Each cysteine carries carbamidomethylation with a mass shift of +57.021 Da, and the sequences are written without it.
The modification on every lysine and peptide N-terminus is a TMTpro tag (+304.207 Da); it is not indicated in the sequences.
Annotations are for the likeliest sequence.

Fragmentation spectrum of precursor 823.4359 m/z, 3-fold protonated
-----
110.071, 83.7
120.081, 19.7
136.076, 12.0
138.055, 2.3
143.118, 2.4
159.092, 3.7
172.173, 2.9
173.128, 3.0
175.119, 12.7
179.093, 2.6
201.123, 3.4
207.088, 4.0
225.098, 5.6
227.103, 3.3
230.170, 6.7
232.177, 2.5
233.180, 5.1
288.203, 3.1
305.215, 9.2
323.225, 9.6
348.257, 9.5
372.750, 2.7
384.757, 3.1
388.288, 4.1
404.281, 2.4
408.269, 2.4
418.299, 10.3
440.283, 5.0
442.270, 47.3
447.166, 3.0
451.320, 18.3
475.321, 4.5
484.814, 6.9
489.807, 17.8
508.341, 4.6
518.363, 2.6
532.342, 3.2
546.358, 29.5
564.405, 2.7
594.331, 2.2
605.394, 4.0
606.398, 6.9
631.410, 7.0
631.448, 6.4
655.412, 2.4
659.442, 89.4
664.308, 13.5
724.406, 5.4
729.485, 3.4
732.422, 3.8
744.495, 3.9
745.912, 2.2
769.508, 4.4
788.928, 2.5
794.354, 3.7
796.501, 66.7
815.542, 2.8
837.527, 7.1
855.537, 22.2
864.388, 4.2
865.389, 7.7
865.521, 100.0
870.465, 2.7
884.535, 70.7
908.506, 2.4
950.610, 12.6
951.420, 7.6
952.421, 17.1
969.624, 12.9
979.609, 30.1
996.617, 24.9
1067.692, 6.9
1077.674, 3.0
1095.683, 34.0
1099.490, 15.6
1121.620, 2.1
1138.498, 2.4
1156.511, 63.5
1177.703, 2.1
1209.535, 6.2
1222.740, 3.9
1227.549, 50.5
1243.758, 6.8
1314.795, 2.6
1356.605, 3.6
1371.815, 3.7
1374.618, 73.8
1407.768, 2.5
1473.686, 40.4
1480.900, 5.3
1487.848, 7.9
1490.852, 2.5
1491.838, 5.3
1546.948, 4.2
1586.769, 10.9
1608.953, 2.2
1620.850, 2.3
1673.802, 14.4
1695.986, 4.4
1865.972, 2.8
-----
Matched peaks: 175.119 y1 +R; 664.308 y5; 864.388 y7 +AE; 951.420 y8 +S; 418.299 b1 +L; 475.321 b2 +G; 546.358 b3 +A; 659.442 b4 +L; 796.501 b5 +H; 442.270 b6^2+ +S; 996.617 b7 +I; 1095.683 b8 +V; 447.166 y3-NH3; 865.521 b6-H2O; 489.807 b7-H2O^2+; 1077.674 b8-H2O; 518.363 a3; 631.448 a4; 1067.692 a8; 173.128 SI-CO internal; 201.123 SI internal; 207.088 HS-H2O internal; 225.098 HS internal; 110.071 immonium H; 120.081 immonium F; 305.215 cleaved tag
Rank 1: LGALHSIVFAGFSAESLCER
Chance of being right: 99%
Molecular formula: C104[13C]7H175N27[15N]2O32S | Calculated monoisotopic mass: 2467.2854 Da | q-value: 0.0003 | Protein: Propionate--CoA ligase (Acss2, A0A8I6GJ11) | Species: Rattus norvegicus | Precursor neutral mass: 2467.286 Da | Residues whose order the peaks leave open: F9-F12, A14-E15, S16-E19

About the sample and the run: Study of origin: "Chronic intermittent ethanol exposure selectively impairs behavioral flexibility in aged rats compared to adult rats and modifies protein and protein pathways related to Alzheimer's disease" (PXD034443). Organism(s): Rattus norvegicus. Sample conditions: material: hippocampus; time: aged (70 weeks old at start); tmt mix: ethanol gavage and water gavage rats; fraction: 22. Proteolysis was carried out with trypsin. Note that the instrument was Q Exactive HF.